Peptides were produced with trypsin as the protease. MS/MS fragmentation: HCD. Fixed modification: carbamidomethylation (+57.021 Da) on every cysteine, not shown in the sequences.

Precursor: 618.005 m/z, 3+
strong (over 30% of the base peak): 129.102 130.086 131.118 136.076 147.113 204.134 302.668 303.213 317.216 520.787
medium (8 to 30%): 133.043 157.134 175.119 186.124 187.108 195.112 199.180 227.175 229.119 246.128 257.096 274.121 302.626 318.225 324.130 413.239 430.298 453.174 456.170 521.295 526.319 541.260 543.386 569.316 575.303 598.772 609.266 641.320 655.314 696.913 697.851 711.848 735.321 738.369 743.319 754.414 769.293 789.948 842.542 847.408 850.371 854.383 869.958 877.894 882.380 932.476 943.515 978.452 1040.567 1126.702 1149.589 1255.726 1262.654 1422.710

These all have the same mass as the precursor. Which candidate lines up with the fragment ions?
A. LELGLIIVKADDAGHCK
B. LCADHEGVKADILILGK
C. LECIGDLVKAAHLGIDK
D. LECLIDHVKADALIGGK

B, i.e. LCADHEGVKADILILGK. Per candidate, the matched b and y ions number 4 for A, 18 for B, 3 for C and 3 for D.

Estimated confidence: near certain
What each peak is:
147.113,y1
204.134,y2
317.216,y3
430.298,y4
543.386,y5
842.542,y8
1126.702,y11
696.913,y13^2
754.414,y14^2
789.948,y15^2
869.958,y16^2
274.121,b2
882.380,b8
541.260,b10^2
598.772,b11^2
655.314,b12^2
1422.710,b13
711.848,b13^2
129.102,y1-18
130.086,y1-17
186.124,y2-18
187.108,y2-17
246.128,a2
854.383,a8
324.130,internal ADH
413.239,internal ADIL
453.174,internal ADHE
133.043,immonium C(cam)